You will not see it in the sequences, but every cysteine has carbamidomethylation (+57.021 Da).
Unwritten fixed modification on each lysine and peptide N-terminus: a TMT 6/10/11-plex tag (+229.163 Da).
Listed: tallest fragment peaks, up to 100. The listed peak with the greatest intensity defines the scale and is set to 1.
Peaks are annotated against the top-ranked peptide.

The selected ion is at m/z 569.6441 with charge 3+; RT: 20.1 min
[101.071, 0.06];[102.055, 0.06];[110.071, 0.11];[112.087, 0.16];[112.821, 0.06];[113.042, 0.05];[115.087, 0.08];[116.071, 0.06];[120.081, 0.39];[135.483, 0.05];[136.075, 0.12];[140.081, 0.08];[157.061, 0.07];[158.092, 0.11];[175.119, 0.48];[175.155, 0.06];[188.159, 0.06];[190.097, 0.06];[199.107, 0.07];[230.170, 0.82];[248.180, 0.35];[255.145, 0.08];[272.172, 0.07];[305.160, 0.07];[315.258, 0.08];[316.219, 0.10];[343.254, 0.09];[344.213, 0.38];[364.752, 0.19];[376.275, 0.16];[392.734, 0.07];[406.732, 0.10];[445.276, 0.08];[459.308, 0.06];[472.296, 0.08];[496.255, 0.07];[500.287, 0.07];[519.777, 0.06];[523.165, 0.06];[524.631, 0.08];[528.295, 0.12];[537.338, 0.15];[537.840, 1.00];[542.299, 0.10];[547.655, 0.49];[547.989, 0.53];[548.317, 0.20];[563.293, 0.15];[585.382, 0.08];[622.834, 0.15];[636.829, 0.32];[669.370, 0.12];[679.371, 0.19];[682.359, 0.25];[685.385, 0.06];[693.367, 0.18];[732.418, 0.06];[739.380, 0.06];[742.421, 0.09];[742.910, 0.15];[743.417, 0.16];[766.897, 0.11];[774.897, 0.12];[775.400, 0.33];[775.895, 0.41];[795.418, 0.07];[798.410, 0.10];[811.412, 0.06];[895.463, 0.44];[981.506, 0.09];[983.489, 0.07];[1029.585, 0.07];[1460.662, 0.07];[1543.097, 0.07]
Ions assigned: 230.170 (tag ion), 175.119 (y1), 895.463 (y7), 120.081 (imm(F)), 344.213 (b1), 636.829 (b9^2), 682.359 (y11^2), 693.367 (b10^2), 112.087 (imm(R-NH3)), 563.293 (b8^2), 528.295 (b3), 669.370 (y5), 158.092 (y1-NH3), 766.897 (b11^2), 798.410 (y6), 316.219 (a1), 406.732 (b5^2), 795.418 (b5-NH3), 305.160 (y2-NH3), 101.071 (imm(Q)), 519.777 (b7^2), 102.055 (imm(E))
ID: NPSQRPESFLFR
Conf.: very strong
Mods: only the fixed ones | Formula: C74[13C]4H120N21[15N]O21 | Matched intensity: 39% | Bonds covered: 9 of 11 | Source protein: Leucine rich repeats and calponin homology domain containing 3 (LRCH3, A0A8V0YYK3) | Taxon: Gallus gallus

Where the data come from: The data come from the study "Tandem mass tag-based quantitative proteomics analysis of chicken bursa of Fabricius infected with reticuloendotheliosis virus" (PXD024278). Organism: Gallus gallus. Recorded for this sample: strain: specific-pathogen-free chicken; material: bursa of Fabricius; fraction: 5. The digesting enzyme was trypsin. Spectra from Q Exactive Plus, fragmentation method HCD.